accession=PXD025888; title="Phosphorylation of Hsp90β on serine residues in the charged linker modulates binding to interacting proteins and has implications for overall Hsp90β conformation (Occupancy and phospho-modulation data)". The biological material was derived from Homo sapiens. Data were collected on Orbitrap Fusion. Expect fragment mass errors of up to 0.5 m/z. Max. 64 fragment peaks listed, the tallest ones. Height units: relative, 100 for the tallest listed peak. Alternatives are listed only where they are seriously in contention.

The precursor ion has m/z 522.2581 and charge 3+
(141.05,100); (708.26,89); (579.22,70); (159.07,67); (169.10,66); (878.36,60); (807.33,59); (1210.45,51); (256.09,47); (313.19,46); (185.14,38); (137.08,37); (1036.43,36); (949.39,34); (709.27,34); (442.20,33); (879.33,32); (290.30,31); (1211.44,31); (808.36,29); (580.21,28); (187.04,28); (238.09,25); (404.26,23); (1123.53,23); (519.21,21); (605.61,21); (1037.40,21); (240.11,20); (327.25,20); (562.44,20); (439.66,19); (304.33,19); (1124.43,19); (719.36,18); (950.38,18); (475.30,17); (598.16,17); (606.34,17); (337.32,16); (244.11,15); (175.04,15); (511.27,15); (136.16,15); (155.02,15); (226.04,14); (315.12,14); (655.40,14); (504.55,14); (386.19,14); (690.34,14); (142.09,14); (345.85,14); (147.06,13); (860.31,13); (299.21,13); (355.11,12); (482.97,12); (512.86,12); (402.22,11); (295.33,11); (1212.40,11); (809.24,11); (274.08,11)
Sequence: PASVSSSAAVEHEQR[+10.0083] [99%]
Mass error: +0.5 ppm
Explained intensity: 68%
Backbone bonds with an ion: 11 of 14
Order not shown by the fragments: P1-A2, H12-E13
Annotation: 141.05 a2, 708.26 y5, 579.22 y4, 169.10 b2, 878.36 y7, 807.33 y6, 1210.45 y11, 256.09 b3, 313.19 y2, 185.14 y1, 1036.43 y9, 949.39 y8, 709.27 y5 M+1, 442.20 y3 or b5, 879.33 y7 M+1, 290.30 y4^2, 1211.44 y11 M+1, 808.36 y6 M+1, 580.21 y4 M+1, 238.09 b3-H2O, 404.26 y6^2 or y11^3, 1123.53 y10 or b12, 519.21 y9^2, 605.61 y11^2, 1037.40 y9 M+1, 562.44 y10^2 or b12^2, 439.66 y7^2, 950.38 y8 M+1, 475.30 y8^2, 511.27 b6-H2O, 655.40 y12^2, 355.11 b4